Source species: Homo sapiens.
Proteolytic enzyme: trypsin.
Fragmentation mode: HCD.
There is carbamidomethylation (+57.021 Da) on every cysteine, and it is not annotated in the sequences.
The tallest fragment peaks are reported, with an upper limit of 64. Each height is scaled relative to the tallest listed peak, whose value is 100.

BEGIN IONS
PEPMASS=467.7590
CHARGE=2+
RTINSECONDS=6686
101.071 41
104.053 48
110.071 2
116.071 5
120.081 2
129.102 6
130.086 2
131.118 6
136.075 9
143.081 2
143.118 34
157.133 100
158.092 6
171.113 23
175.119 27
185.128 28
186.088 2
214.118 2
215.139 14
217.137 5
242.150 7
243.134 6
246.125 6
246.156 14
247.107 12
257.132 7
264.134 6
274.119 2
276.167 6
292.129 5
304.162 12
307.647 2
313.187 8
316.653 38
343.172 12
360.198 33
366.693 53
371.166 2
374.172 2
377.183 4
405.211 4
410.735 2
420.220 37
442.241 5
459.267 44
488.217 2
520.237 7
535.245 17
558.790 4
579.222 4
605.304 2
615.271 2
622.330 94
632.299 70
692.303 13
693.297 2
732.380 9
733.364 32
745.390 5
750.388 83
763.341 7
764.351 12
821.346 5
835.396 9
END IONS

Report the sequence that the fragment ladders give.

Precursor m/z = 467.7590, charge = 2+, neutral mass = 933.503 Da.

y ladder as read from the C-terminus, with water plus a proton (19.018) as the base:
y1 175.119: +156.101 = R
y2 246.156: +71.037 = A
y3 360.198: +114.042 = N
y4 459.267: +99.069 = V
y5 622.330: +163.063 = Y
y6 750.388: +128.058 = Q
What is left from the last y ion to MH+: 184.12 = maybe A + L/I; order not shown

b ions: N-terminus first, starting mass one proton (1.007):
b2 185.128: +184.121 = maybe A + L/I; order not shown
b3 313.187: +128.059 = Q

So far the sequence reads (184.121 Da)QYVNAR, with masses in place of the unread parts.

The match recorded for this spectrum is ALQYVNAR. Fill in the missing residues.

184.121 Da is AL, whose residues add up to 184.121.
Calculated mass 933.503 Da; observed 933.503 Da.

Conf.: almost certain
Identified fragments:
101.071 imm Q
136.075 imm Y
157.133 a2+
158.092 y1-NH3+
175.119 y1+
185.128 b2+
186.088 internal NA
214.118 internal VN
242.150 internal LQ
246.156 y2+
264.134 internal QY-CO
292.129 internal QY
313.187 b3+
343.172 y3-NH3+
360.198 y3+
377.183 internal YVN
405.211 internal LQY
442.241 y4-NH3+
459.267 y4+
605.304 y5-NH3+
622.330 y5+
733.364 y6-NH3+
750.388 y6+